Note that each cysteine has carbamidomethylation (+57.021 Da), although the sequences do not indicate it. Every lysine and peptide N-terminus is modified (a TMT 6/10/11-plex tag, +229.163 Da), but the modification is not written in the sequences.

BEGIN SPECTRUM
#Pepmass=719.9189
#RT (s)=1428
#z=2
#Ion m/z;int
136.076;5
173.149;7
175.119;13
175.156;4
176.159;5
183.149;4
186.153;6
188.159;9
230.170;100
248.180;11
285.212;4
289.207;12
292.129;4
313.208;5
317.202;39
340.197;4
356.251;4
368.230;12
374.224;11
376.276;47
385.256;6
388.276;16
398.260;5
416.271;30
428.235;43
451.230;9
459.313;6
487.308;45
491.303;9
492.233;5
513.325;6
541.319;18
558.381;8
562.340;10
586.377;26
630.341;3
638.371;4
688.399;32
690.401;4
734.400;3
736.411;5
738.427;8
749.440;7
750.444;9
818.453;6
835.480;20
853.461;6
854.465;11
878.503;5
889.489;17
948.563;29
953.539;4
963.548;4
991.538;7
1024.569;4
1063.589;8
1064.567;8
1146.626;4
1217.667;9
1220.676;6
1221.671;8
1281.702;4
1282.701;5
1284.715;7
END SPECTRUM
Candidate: SVAVYQADK 0.99
Modifications: only the fixed ones | Chemical formula: C59[13C]8H109N13[15N]2O19 | Monoisotopic mass: 1437.8233 Da | Share of listed intensity explained: 47% | Bond coverage: 8 of 8 | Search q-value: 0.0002 | Precursor neutral mass: 1437.823 Da | Stretches of unproven order: none
Peaks accounted for: y1 at 376.276; y2 at 491.303; y3 at 562.340; y4 at 690.401; y5 at 853.461; b1 at 317.202; b2 at 416.271; b3 at 487.308; b4 at 586.377; b5 at 749.440; b2-18 at 398.260; a1 at 289.207; a2 at 388.276; a3 at 459.313; a4 at 558.381; Y immonium at 136.076; intact tag at 230.170

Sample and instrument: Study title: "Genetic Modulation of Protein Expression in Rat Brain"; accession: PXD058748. Derived from Rattus norvegicus. The sample: material: whole brain. Proteins were subjected to digestion with trypsin. Peptides were fragmented with HCD and the spectra were recorded on Orbitrap Fusion.